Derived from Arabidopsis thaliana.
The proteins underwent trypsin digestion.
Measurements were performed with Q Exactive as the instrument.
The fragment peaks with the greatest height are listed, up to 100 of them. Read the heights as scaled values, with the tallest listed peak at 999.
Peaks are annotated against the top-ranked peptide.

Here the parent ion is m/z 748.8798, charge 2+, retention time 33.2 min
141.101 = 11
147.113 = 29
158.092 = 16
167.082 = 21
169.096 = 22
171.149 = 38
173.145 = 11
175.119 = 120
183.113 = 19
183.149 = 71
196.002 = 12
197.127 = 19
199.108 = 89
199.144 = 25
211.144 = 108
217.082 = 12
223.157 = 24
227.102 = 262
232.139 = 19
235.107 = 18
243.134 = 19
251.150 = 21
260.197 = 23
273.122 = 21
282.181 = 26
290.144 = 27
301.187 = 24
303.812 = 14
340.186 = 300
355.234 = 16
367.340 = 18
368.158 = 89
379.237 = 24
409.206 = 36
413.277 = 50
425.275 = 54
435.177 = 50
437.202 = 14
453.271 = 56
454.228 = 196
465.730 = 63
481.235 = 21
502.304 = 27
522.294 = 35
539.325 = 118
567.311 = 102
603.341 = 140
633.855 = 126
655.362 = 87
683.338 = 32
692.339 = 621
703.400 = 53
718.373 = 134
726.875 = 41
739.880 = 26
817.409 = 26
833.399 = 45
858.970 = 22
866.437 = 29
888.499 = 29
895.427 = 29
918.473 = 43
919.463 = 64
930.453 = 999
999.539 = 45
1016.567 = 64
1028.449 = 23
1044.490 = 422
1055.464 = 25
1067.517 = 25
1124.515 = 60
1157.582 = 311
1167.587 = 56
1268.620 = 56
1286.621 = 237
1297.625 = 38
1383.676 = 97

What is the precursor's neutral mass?
By the relation M = (m/z − 1.00728) × 2, M is 1495.745 Da.

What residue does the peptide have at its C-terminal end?
Arginine (R).

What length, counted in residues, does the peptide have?
A total of 13 residues.

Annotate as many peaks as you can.
y8 930.453, y12++ 692.339, y9 1044.490, y10 1157.582, b3 340.186, int PE 227.102, y11 1286.621, int PELN 454.228, y5 603.341, y6 718.373, y1 175.119, b2 211.144, b5 567.311, y12 1383.676, int PE-CO 199.108, a2 183.149, y8++ 465.730, b4 453.271, y11-H2O 1268.620, a4 425.275, y7 833.399, y12-H2O++ 683.338, y4 502.304, y2 290.144, precursor-H2O++ 739.880, y2-NH3 273.122, int EL 243.134, y1-NH3 158.092, int DT 217.082

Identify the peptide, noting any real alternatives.
IPELNPDDTLVDR
Conf.: 0.99
Looks chimeric with: TEHIQSGLEELIK (2+, m/z 748.90): y1 147.113, y2 260.197, b3 368.158, b8 866.437, y8 888.499, y9 1016.567, b10 1124.515